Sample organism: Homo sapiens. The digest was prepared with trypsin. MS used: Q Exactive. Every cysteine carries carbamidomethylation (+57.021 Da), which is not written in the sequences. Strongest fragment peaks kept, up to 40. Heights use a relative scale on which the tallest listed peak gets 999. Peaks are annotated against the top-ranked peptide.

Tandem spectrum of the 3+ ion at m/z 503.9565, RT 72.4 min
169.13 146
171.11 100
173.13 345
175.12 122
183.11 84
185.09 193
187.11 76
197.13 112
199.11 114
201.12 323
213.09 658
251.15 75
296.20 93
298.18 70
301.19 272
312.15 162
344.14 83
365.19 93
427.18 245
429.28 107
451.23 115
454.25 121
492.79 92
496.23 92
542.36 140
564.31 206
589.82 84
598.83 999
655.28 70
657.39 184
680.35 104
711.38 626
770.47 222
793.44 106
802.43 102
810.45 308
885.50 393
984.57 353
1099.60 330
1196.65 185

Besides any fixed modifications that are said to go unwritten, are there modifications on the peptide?
Modifications to report: none.

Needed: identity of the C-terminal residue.
K = lysine.

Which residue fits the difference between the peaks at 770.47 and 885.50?
Gap: 115.03 | Match: aspartate (D) | Residue mass: 115.03

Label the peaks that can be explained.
{"y3 +GPK": 301.19, "y4 +K": 429.28, "y5 +L": 542.36, "y6 +D": 657.39, "y7 +L": 770.47, "y8 +D": 885.50, "y9 +V": 984.57, "y9++": 492.79, "y10 +D": 1099.60, "y11 +P": 1196.65, "y11++": 598.83, "b2 +IS": 201.12, "y11-H2O++": 589.82, "b2-H2O": 183.11, "b3-H2O": 296.20, "a2": 173.13, "int(PD-CO)": 185.09, "int(PD)": 213.09, "int(PDV)": 312.15, "int(DLD)": 344.14, "int(PDVD)": 427.18}

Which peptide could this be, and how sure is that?
ISIPDVDLDLKGPK
Assignment confidence: secure
Close rivals: -
Apparently also in the isolation window: TPVFIFER (2+, m/z 504.78): y1 175.12, b2 199.11, b3 298.18, y3 451.23, y4 564.31, y5 711.38, y6 810.45